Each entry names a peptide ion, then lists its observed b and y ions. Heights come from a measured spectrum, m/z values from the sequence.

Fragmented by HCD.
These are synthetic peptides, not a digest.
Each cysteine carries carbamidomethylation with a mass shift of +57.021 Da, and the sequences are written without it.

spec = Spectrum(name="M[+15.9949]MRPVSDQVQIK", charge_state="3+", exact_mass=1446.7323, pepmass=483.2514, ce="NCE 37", msms={147.113: (999, "y1"), 260.197: (875, "y2"), 388.255: (211, "y3"), 417.186: (139, "b7^2"), 435.184: (295, "b3"), 487.324: (309, "y4"), 615.382: (125, "y5"), 631.305: (127, "b5"), 833.364: (147, "b7"), 961.423: (207, "b8")})

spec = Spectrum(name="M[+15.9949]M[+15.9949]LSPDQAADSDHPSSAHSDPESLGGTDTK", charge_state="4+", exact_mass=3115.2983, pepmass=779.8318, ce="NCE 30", msms={248.160: (356, "y2"), 295.078: (601, "b2"), 408.162: (206, "b3"), 495.194: (219, "b4"), 502.748: (250, "y10^2"), 578.278: (194, "y6"), 637.593: (43, "b18^3"), 691.362: (71, "y7"), 704.946: (200, "b20^3"), 778.394: (203, "y8"), 809.322: (51, "b23^3"), 843.384: (329, "y17^2"), 874.711: (999, "y26^3"), 903.722: (550, "y27^3"), 911.914: (153, "y18^2"), 969.427: (67, "y19^2"), 1004.490: (859, "y10"), 1012.943: (167, "y20^2"), 1070.457: (84, "y21^2"), 1105.975: (370, "y22^2"), 1119.516: (67, "y11"), 1141.494: (215, "y23^2"), 1206.548: (144, "y12")})

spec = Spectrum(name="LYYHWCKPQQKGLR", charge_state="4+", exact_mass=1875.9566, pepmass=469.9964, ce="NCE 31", msms={175.119: (123, "y1"), 277.155: (65, "b2"), 288.203: (20, "y2"), 345.224: (116, "y3"), 413.748: (148, "y7^2"), 434.236: (41, "y10^3"), 440.218: (9, "b3"), 473.319: (73, "y4"), 477.796: (116, "y8^2"), 479.923: (999, "y11^3"), 526.245: (11, "b7^2"), 534.277: (602, "y12^3"), 557.811: (237, "y9^2"), 577.277: (93, "b4"), 588.631: (881, "y13^3"), 601.378: (65, "y5"), 650.851: (757, "y10^2"), 719.380: (236, "y11^2"), 729.437: (25, "y6"), 800.912: (18, "y12^2"), 826.489: (226, "y7"), 954.584: (37, "y8"), 1114.615: (21, "y9")})

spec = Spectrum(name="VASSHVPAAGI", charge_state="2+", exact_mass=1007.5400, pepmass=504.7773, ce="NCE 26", msms={132.102: (436, "y1"), 171.113: (332, "b2"), 189.123: (999, "y2"), 258.145: (18, "b3"), 260.160: (183, "y3"), 291.156: (5, "b6^2"), 331.198: (28, "y4"), 339.682: (17, "b7^2"), 375.201: (58, "b8^2"), 410.719: (88, "b9^2"), 419.725: (17, "y9^2"), 428.250: (388, "y5"), 439.230: (165, "b10^2"), 455.243: (18, "y10^2"), 482.236: (177, "b5"), 527.319: (37, "y6"), 581.304: (903, "b6"), 664.378: (15, "y7"), 678.357: (38, "b7"), 749.394: (416, "b8"), 751.410: (31, "y8"), 820.431: (961, "b9"), 838.442: (475, "y9"), 877.453: (810, "b10"), 909.479: (177, "y10")})

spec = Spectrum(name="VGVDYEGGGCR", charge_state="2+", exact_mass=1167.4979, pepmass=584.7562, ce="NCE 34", msms={157.097: (234, "b2"), 175.119: (72, "y1"), 256.166: (57, "b3"), 335.150: (11, "y2"), 371.193: (114, "b4"), 392.171: (37, "y3"), 399.664: (13, "y7^2"), 449.193: (90, "y4"), 506.214: (782, "y5"), 635.257: (599, "y6"), 798.320: (670, "y7"), 913.347: (999, "y8"), 1012.415: (130, "y9"), 1069.437: (445, "y10")})

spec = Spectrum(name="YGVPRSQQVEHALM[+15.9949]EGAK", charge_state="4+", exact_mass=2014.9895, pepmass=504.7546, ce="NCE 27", msms={147.113: (45, "y1"), 221.092: (149, "b2"), 275.171: (13, "y3"), 320.160: (35, "b3"), 427.883: (14, "b11^3"), 436.718: (33, "y8^2"), 489.256: (18, "b13^3"), 501.240: (7, "y9^2"), 550.774: (8, "y10^2"), 566.286: (873, "y15^3"), 599.309: (203, "y16^3"), 600.290: (15, "b16^3"), 614.803: (10, "y11^2"), 618.316: (999, "y17^3"), 664.333: (22, "y6"), 678.832: (14, "y12^2"), 735.371: (28, "y7"), 806.899: (8, "b14^2"), 848.925: (23, "y15^2"), 872.429: (11, "y8")})